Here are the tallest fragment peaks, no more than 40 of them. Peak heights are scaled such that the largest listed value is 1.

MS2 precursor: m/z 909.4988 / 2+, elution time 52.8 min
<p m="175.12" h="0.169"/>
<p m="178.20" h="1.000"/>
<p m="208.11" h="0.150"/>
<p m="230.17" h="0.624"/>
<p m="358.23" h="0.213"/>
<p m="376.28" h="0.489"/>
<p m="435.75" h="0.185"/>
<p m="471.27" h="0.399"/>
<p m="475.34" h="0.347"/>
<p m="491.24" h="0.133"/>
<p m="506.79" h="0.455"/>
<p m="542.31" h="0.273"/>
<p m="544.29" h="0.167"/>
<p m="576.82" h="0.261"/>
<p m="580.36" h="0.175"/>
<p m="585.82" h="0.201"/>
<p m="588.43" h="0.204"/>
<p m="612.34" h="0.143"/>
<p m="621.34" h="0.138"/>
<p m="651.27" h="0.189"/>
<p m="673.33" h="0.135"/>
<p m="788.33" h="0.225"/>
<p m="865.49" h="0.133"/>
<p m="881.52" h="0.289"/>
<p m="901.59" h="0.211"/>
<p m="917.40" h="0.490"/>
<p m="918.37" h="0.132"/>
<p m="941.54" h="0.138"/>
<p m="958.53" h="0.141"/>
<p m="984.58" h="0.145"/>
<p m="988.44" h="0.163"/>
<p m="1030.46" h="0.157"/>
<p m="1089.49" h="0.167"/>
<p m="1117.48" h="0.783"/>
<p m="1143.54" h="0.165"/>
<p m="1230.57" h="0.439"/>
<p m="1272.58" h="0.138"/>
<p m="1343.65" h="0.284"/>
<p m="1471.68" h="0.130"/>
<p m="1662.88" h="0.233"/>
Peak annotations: 376.28 = y1 +K[TMT6plex] | 475.34 = y2 +V | 588.43 = y3 +I | 901.59 = y6 +AEI | 358.23 = b1 +[TMT6plex]-Q | 544.29 = b3 +GE | 673.33 = b4 +E | 917.40 = b6 +ED | 988.44 = b7 +A | 1117.48 = b8 +E | 1230.57 = b9 +I | 1343.65 = b10 +I | 1089.49 = a8 | 230.17 = tag ion
Suggested sequence: [TMT6plex]-QGEEEDAEIIVK[TMT6plex]
Confidence in the match: 99%
Modified residues: a TMT 6/10/11-plex tag on the N-terminus and a TMT 6/10/11-plex tag on K12; Molecular formula: C73[13C]8H134N16[15N]2O28; Theoretical neutral mass: 1816.9824 Da; Precursor error: +0.4 ppm; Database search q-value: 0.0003; From protein: Poly(U)-binding-splicing factor PUF60 (Puf60, Q3UEB3); Position in protein: 508-519; Organism: Mus musculus; Residues whose order the peaks leave open: G2-E3, E5-D6

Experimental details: Species: Mus musculus. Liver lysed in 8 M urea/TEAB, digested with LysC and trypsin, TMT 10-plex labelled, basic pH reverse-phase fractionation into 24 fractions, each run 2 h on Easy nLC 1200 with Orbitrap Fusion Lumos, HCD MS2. Protease: trypsin. Measured on Orbitrap Fusion Lumos (HCD).